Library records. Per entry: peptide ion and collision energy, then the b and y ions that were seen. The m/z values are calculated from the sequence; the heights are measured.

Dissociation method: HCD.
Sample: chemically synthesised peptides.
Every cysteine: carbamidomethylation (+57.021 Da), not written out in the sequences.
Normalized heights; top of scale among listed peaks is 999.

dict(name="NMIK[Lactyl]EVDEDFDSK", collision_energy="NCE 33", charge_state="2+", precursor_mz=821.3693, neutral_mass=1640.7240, mz_values=[147.113, 234.145, 246.091, 349.172, 359.175, 496.240, 559.291, 611.267, 642.286, 688.333, 698.828, 740.310, 787.402, 855.337, 954.405, 1083.448, 1283.564, 1293.567, 1396.648], intensity_values=[87, 410, 999, 220, 561, 313, 85, 256, 45, 44, 34, 293, 17, 471, 501, 645, 744, 37, 235], ann=["y_1", "y_2", "b_2", "y_3", "b_3", "y_4", "b_4", "y_5", "y_10^2+", "b_5", "y_11^2+", "y_6", "b_6", "y_7", "y_8", "y_9", "y_10", "b_10", "y_11"])

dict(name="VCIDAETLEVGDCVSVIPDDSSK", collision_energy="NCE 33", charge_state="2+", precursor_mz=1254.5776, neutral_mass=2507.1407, mz_values=[147.113, 260.106, 321.177, 436.204, 648.284, 761.368, 947.468], intensity_values=[97, 178, 129, 138, 999, 183, 64], ann=["y_1", "b_2", "y_3", "y_4", "y_6", "y_7", "y_9"])

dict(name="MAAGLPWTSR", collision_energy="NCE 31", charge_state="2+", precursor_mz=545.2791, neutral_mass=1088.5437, mz_values=[175.119, 203.085, 262.151, 274.122, 323.669, 331.143, 363.199, 380.211, 444.228, 541.280, 549.278, 646.331, 759.415, 816.436, 887.473, 958.510], intensity_values=[236, 402, 31, 114, 283, 186, 26, 36, 63, 3, 67, 999, 37, 192, 434, 147], ann=["y_1", "b_2", "y_2", "b_3", "y_5^2+", "b_4", "y_3", "y_6^2+", "b_5", "b_6", "y_4", "y_5", "y_6", "y_7", "y_8", "y_9"])

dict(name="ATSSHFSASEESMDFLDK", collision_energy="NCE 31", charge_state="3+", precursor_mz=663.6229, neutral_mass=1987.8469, mz_values=[147.113, 173.092, 260.124, 262.140, 375.224, 395.180, 484.215, 522.292, 631.283, 637.319, 718.315, 768.360, 789.353, 855.392, 876.385, 908.888, 984.434, 1005.427, 1113.477, 1200.509, 1221.502], intensity_values=[999, 252, 63, 889, 964, 54, 313, 877, 71, 74, 131, 154, 142, 775, 153, 23, 318, 23, 142, 25, 41], ann=["y_1", "b_2", "b_3", "y_2", "y_3", "b_8^2+", "b_5", "y_4", "b_6", "y_5", "b_7", "y_6", "b_8", "y_7", "b_9", "y_16^2+", "y_8", "b_10", "y_9", "y_10", "b_12"])

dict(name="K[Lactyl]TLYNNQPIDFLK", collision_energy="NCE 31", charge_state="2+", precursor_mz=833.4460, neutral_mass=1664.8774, mz_values=[147.113, 260.197, 302.171, 407.265, 415.255, 467.735, 516.261, 522.292, 544.790, 578.318, 626.322, 635.376, 682.864, 692.361, 732.429, 806.404, 860.488, 934.463, 974.531, 1031.516, 1088.573, 1144.600, 1251.637, 1259.627, 1364.721, 1465.769], intensity_values=[195, 145, 527, 171, 531, 4, 10, 288, 2, 50, 12, 49, 4, 42, 999, 29, 40, 87, 127, 2, 374, 12, 356, 20, 280, 105], ann=["y_1", "y_2", "b_2", "y_3", "b_3", "b_7^2+", "b_8^2+", "y_4", "y_9^2+", "b_4", "y_10^2+", "y_5", "y_11^2+", "b_5", "y_6", "b_6", "y_7", "b_7", "y_8", "b_8", "y_9", "b_9", "y_10", "b_10", "y_11", "y_12"])